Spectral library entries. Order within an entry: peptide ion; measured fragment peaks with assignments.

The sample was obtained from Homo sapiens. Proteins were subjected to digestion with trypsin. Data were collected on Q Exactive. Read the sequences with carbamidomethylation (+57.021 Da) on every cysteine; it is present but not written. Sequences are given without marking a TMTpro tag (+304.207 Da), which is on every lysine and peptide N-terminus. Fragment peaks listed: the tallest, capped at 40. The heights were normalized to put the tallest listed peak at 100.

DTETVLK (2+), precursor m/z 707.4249
305.214 Th, 10 [cleaved tag]
420.242 Th, 20 [b(1)]
451.319 Th, 17 [y(1)]
564.403 Th, 15 [y(2)]
650.329 Th, 10 [b(3)]
663.471 Th, 8 [y(3)]
764.516 Th, 11 [y(4)]
850.447 Th, 12 [b(5)]
963.530 Th, 36 [b(6)]
1253.703 Th, 100
1257.718 Th, 100
1259.722 Th, 31
Confidence: confident, 99%

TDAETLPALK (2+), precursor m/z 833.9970
305.213 Th, 12 [cleaved tag]
451.318 Th, 41 [y(1)]
505.877 Th, 11
506.259 Th, 11
521.288 Th, 23 [b(2)]
614.000 Th, 11
721.370 Th, 28 [b(4)]
732.494 Th, 100 [y(4)]
756.397 Th, 19
756.769 Th, 19
758.142 Th, 15
822.415 Th, 21 [b(5)]
917.486 Th, 26 [b(6)-18]
935.496 Th, 43 [b(6)]
959.164 Th, 21
1076.538 Th, 31
1175.181 Th, 31
1253.018 Th, 45
1253.726 Th, 38
Confidence: confident, 99%

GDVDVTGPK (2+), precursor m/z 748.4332
362.235 Th, 12 [b(1)]
383.240 Th, 12
453.773 Th, 12
477.261 Th, 30 [b(2)]
506.642 Th, 16
509.979 Th, 13
533.331 Th, 13
548.372 Th, 62 [y(2)]
575.025 Th, 12
612.945 Th, 17
631.666 Th, 14
691.356 Th, 36 [b(4)]
706.440 Th, 44 [y(4)]
758.336 Th, 19
758.682 Th, 30
790.427 Th, 20 [b(5)]
805.506 Th, 33 [y(5)]
891.478 Th, 24 [b(6)]
938.561 Th, 25
948.493 Th, 27 [b(7)]
958.435 Th, 26
1019.607 Th, 25 [y(7)]
1072.731 Th, 46
1323.735 Th, 39
1335.718 Th, 100
1339.731 Th, 94
Confidence: fairly confident, 95%
Not ruled out: GDVDVSAPK, doubtful, 5%

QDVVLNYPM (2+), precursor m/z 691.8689
346.173 Th, 7
410.174 Th, 9 [y(3)]
418.298 Th, 6
433.272 Th, 8 [b(1)]
451.319 Th, 6
548.298 Th, 35 [b(2)]
647.367 Th, 65 [b(3)]
746.435 Th, 100 [b(4)]
859.520 Th, 42 [b(5)]
973.562 Th, 100 [b(6)]
1136.625 Th, 70 [b(7)]
Confidence: confident, 99%

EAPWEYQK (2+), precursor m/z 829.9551
305.212 Th, 9 [cleaved tag]
331.781 Th, 5
362.354 Th, 5
399.476 Th, 5
434.256 Th, 35 [b(1)]
451.322 Th, 19 [y(1)]
505.292 Th, 31 [b(2)]
579.378 Th, 11 [y(2)]
602.343 Th, 6 [b(3)]
742.441 Th, 12 [y(3)]
871.481 Th, 15 [y(4)]
1076.720 Th, 23
1080.532 Th, 20 [b(6)]
1112.929 Th, 13
1154.615 Th, 66 [y(6)]
1208.596 Th, 21 [b(7)]
1256.380 Th, 20
1498.761 Th, 100
Confidence: confident, 99%